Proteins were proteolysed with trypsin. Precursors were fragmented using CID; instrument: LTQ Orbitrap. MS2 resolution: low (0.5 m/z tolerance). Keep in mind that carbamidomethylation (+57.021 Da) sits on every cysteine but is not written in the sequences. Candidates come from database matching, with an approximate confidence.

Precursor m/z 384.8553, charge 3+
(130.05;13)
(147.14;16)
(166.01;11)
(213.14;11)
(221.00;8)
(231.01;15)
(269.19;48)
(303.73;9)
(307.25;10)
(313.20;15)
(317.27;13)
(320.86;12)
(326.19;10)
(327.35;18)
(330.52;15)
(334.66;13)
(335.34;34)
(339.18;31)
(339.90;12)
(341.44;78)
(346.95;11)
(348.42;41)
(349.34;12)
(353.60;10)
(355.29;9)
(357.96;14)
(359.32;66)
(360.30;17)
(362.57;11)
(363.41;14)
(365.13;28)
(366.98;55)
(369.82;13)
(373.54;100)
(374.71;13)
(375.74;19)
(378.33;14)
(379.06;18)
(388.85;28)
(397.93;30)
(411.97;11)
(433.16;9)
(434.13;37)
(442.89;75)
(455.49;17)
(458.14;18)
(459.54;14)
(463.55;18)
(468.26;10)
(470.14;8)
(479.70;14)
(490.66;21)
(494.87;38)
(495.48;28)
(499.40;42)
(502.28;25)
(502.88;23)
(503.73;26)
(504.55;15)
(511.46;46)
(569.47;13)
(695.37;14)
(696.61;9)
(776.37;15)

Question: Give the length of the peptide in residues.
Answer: 10 residues.

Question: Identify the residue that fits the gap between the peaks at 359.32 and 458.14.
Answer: Difference 98.82, in line with valine (V) (residue mass 99.07).

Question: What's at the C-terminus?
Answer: K (lysine).

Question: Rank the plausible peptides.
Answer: MHTSTHVPDK (prob. 99%)

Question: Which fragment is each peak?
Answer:
- y9^3+, 341.44
- y8^2+, 442.89
- y3, 359.32
- b2, 269.19
- y9^2+, 511.46
- b6^2+, 348.42
- b9-18^2+, 494.87
- b7^2+, 397.93
- b9^2+, 503.73
- y4, 458.14
- p-18^3+, 379.06
- y3 isotope, 360.30
- y1, 147.14
- b6, 695.37

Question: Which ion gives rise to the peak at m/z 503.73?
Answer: m/z 503.73 is identified as b9^2+, representing the first 9 residues (MHTSTHVPD), charge 2+.

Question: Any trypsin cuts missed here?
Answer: No, none.

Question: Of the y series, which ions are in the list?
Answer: y1, y3, y4, y8 and y9.

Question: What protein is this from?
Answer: Uncharacterized protein (HB770_21145, A0A2L1D383, Rhizobium leguminosarum), residues 2 to 11.